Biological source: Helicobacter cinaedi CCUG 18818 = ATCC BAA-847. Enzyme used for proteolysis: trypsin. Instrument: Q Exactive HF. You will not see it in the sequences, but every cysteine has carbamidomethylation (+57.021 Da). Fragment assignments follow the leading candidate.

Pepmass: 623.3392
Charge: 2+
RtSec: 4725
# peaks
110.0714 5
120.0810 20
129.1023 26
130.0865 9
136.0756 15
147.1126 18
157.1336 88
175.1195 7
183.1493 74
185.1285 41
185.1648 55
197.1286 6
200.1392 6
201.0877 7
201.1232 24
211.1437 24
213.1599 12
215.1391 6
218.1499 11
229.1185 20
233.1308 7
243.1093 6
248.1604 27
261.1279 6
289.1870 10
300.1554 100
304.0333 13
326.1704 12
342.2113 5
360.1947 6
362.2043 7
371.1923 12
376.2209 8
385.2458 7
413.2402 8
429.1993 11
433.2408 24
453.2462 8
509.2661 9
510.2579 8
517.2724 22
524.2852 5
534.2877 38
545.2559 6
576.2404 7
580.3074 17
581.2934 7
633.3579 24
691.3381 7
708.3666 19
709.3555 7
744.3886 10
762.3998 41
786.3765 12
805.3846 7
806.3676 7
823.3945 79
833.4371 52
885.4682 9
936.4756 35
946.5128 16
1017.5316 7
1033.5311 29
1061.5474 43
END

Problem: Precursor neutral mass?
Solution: 1244.664 Da, from (m/z − 1.00728) × 2.

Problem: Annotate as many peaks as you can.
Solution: 147.1126 (y1 +K), 218.1499 (y2 +A), 289.1870 (y3 +A), 376.2209 (y4 +S), 433.2408 (y5 +G), 534.2877 (y6 +T), 633.3579 (y7 +V), 762.3998 (y8 +E), 833.4371 (y9 +A), 946.5128 (y10 +L), 1061.5474 (y11 +D), 185.1285 (b2 +AI), 300.1554 (b3 +D), 413.2402 (b4 +L), 129.1023 (y1-H2O), 130.0865 (y1-NH3), 200.1392 (y2-H2O), 201.1232 (y2-NH3), 744.3886 (y8-H2O), 157.1336 (a2), 385.2458 (a4), 201.0877 (int(AE)), 229.1185 (int(ID)), 429.1993 (int(DLAE))

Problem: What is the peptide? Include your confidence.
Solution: AIDLAEVTGSAAK
P(correct): 99%

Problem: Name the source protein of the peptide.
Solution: Basal-body rod modification protein FlgD (flgD, A0AAI8MNT3), residues 2 to 14.

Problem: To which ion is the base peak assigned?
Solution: The peak at m/z 300.1554 belongs to b3, i.e. the first 3 residues (AID), charge 1+.